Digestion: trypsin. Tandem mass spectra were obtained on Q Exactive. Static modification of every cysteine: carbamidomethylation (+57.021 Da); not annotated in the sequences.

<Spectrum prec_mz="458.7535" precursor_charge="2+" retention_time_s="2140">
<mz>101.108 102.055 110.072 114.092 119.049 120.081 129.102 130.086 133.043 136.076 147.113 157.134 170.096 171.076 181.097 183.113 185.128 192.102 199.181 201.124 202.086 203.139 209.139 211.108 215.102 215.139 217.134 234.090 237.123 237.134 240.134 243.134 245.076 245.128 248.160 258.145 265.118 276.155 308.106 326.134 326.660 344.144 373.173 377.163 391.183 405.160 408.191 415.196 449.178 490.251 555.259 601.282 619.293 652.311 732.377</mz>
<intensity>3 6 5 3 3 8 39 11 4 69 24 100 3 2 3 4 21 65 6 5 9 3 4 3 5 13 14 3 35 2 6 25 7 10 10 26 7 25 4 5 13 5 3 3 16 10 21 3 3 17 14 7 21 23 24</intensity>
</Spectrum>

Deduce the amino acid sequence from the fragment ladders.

The neutral mass of the precursor (m/z 458.7535, 2+) is 915.492 Da.

y-ion series, C-terminus onward, starting at 19.018 (water plus a proton):
y1 147.113: +128.095 = K
y2 276.155: +129.042 = E
y3 391.183: +115.028 = D
y4 490.251: +99.068 = V
y5 619.293: +129.042 = E
y6 732.377: +113.084 = L/I
Last y ion to MH+: 184.12 = a gap, perhaps A + L/I

The steps fix [184.12]LEVDEK, where a mass stands for residues that they leave open. Leu and Ile weigh the same, so both are written L.

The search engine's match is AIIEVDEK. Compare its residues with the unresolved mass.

184.12 = AI (calculated 184.121)
Calculated mass 915.491 Da; observed 915.492 Da.

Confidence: secure
Peaks accounted for:
- imm K, 101.108
- imm E, 102.055
- y1-H2O, 129.102
- y1-NH3, 130.086
- y1, 147.113
- a2, 157.134
- b2, 185.128
- y2-H2O, 258.145
- y2, 276.155
- int(EVD-H2O), 326.134
- int(EVD), 344.144
- y3-H2O, 373.173
- y3, 391.183
- y4, 490.251
- y5-H2O, 601.282
- y5, 619.293
- y6, 732.377